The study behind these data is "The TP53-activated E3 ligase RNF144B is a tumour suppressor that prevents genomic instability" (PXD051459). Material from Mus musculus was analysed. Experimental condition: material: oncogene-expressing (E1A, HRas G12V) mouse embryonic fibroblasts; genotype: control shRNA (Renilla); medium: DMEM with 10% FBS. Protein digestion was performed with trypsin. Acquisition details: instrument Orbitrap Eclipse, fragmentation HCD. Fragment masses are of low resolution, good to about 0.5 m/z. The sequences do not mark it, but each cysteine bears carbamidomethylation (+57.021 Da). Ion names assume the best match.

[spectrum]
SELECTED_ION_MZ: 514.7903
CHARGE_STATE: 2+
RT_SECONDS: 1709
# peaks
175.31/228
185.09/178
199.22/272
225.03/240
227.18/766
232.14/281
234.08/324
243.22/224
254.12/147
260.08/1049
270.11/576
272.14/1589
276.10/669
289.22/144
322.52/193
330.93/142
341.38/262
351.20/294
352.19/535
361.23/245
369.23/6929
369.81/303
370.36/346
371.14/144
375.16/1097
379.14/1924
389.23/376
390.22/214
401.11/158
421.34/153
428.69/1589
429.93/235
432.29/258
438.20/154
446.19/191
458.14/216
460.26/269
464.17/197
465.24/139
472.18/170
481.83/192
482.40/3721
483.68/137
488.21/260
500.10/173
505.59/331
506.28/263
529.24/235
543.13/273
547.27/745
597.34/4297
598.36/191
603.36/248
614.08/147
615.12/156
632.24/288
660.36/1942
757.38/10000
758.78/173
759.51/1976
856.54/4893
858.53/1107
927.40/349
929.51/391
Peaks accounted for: [(270.11, "b3"), (341.38, "a4"), (351.20, "b4-H2O"), (369.23, "b4"), (390.22, "y4"), (603.36, "y6"), (660.36, "y7"), (759.51, "y8"), (858.53, "y9"), (929.51, "y10")]
Candidate sequences:
1. VAVVGNVDAGK (confidence 80%)
2. AISIPDSLGR (confidence 15%)
The fragments do not clearly separate these candidates.